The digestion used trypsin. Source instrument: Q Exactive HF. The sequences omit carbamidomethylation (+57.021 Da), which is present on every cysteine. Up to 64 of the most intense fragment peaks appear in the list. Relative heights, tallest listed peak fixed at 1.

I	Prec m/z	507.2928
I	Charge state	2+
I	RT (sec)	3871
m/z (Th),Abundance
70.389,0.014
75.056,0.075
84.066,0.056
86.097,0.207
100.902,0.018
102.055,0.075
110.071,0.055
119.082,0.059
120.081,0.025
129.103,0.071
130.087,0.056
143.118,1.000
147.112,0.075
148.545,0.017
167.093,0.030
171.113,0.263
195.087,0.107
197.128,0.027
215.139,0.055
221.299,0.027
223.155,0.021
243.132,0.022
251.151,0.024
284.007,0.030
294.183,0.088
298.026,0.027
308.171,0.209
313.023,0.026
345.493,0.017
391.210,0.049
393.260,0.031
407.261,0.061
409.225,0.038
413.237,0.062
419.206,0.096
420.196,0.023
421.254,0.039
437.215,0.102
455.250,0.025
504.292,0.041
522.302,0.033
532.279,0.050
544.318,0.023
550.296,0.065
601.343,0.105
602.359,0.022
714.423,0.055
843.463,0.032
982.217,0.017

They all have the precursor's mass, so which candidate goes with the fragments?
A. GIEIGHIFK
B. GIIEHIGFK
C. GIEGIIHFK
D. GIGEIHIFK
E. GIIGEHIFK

Option: A; peptide: GIEIGHIFK.

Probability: 99%
Annotation:
86.097: immonium L/I
102.055: immonium E
110.071: immonium H
120.081: immonium F
129.103: y1-H2O
130.087: y1-NH3
143.118: a2
147.112: y1
167.093: int. GH-CO
171.113: b2
195.087: int. GH
215.139: int. IE-CO
223.155: int. HI-CO
243.132: int. IE
251.151: int. HI
294.183: y2
308.171: int. IGH
407.261: y3
413.237: b4
421.254: int. IGHI
437.215: int. EIGH
544.318: y4
601.343: y5
714.423: y6
843.463: y7